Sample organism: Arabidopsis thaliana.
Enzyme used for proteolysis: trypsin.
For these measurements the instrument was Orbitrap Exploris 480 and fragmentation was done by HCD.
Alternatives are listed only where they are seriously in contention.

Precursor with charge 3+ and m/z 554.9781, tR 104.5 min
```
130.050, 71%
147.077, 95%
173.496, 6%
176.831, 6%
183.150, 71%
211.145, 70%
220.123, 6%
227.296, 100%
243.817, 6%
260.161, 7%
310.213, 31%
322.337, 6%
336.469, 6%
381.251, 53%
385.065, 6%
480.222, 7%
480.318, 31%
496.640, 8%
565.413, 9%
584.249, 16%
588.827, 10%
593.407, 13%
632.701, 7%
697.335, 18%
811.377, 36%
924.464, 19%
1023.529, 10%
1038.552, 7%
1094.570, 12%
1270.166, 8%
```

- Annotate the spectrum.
  147.08 (y1 +Q), 260.16 (y2 +I), 211.15 (b2 +PL), 310.21 (b3 +V), 381.25 (b4 +A), 480.32 (b5 +V), 593.41 (b6 +L), 588.83 (b11^2), 130.05 (y1-NH3), 183.15 (a2), 480.22 (internal HDIN), 584.25 (internal PSFHD), 697.34 (internal PSFHDI)

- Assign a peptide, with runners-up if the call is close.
  PLVAVLPSFHDINIQ 0.99

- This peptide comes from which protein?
  tRNA (guanine(37)-N1)-methyltransferase (AT9943_LOCUS13765, A0A7G2ERT9), residues 756 to 770 (shared; other genes: 2).

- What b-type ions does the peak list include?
  b2, b3, b4, b5, b6 and b11.

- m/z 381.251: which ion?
  The peak at m/z 381.251 is the ion b4, which here means the first 4 residues (PLVA), charge 1+.